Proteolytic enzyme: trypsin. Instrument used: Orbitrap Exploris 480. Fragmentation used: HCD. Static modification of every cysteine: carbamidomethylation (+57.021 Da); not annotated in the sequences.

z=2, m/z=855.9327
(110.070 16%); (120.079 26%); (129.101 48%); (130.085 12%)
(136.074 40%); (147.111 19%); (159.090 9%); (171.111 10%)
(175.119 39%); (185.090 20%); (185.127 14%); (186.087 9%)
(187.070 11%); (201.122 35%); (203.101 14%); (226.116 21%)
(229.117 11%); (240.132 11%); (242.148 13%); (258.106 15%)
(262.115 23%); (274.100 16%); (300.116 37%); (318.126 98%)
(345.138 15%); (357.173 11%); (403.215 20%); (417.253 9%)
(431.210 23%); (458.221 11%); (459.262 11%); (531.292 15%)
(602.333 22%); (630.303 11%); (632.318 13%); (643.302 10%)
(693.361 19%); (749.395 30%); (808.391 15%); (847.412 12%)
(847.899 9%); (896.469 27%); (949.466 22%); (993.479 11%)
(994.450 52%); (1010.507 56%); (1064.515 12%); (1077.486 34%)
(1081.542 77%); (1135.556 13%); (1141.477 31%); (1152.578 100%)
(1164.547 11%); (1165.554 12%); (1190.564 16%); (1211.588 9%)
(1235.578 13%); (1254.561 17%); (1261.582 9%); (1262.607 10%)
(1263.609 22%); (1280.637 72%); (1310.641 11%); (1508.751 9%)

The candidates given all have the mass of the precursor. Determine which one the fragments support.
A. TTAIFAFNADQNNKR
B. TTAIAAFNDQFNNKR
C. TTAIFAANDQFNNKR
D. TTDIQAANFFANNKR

D. b and y ions matched in the spectrum: 5 for A, 5 for B, 5 for C and 15 for D.

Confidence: very high, 99%
Explained peaks: 175.119 = y1 | 417.253 = y3 | 531.292 = y4 | 602.333 = y5 | 749.395 = y6 | 896.469 = y7 | 1010.507 = y8 | 1081.542 = y9 | 1152.578 = y10 | 1280.637 = y11 | 1508.751 = y13 | 203.101 = b2 | 318.126 = b3 | 431.210 = b4 | 630.303 = b6 | 993.479 = y8-NH3 | 1064.515 = y9-NH3 | 1135.556 = y10-NH3 | 1263.609 = y11-NH3 | 185.090 = b2-H2O | 300.116 = b3-H2O | 403.215 = a4 | 847.412 = p-NH3(2+) | 186.087 = int AN | 201.122 = int DI-CO | 229.117 = int DI | 242.148 = int IQ | 262.115 = int NF | 357.173 = int DIQ | 458.221 = int TDIQ | 120.079 = immonium F